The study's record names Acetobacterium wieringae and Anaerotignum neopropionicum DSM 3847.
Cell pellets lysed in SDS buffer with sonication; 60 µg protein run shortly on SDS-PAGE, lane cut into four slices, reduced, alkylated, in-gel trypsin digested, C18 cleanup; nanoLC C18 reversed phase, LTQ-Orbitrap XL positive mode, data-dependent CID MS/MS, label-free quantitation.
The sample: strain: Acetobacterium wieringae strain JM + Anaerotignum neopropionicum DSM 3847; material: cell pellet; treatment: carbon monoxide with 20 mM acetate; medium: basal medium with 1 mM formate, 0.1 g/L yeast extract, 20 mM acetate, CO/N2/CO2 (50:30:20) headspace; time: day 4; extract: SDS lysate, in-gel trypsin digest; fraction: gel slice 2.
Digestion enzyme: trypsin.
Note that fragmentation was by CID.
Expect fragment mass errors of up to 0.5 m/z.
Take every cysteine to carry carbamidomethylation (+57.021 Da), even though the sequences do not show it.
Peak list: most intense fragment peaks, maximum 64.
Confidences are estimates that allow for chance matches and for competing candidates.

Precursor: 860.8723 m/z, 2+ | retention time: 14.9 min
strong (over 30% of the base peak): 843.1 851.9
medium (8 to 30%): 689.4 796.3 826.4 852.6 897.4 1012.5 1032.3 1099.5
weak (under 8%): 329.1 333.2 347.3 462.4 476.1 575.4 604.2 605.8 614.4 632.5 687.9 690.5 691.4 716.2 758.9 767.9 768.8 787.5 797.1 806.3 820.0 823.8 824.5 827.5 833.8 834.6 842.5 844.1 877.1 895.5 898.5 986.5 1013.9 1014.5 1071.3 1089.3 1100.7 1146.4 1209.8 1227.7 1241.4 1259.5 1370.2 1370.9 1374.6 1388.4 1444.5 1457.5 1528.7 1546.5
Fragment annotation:
| m/z | ion |
|---|---|
| 329.1 | b3-H2O |
| 333.2 | y3 |
| 462.4 | y4 |
| 604.2 | b5-H2O |
| 632.5 | y6 |
| 687.9 | y13^2 |
| 689.4 | y7 |
| 690.5 | y7+i |
| 691.4 | b6-H2O |
| 767.9 | y14^2 |
| 787.5 | y15-H2O^2 |
| 796.3 | a7 or y15^2 |
| 806.3 | b7-H2O |
| 824.5 | b7 |
| 826.4 | y8 |
| 827.5 | y8+i |
| 851.9 | parent-H2O^2 |
| 897.4 | y9 |
| 898.5 | y9+i |
| 1012.5 | y10 |
| 1014.5 | b9-H2O |
| 1032.3 | b9 |
| 1089.3 | b10 |
| 1099.5 | y11 |
| 1146.4 | b11 |
| 1227.7 | y12 |
| 1241.4 | b12-H2O |
| 1259.5 | b12 |
| 1388.4 | b13 |
| 1528.7 | b15-H2O |
| 1546.5 | b15 |
Call: EGCFQSDAHGGIESAR - 0.99
Modified residues: only the fixed ones
Calculated mass: 1719.7271 Da
Bond coverage: 13 of 15
From protein: histidine kinase (FXB42_08215, A0A5D0WP06)
Protein positions: 62-77
Organism: Acetobacterium wieringae
Stretches of unproven order: E1-G2, S14-A15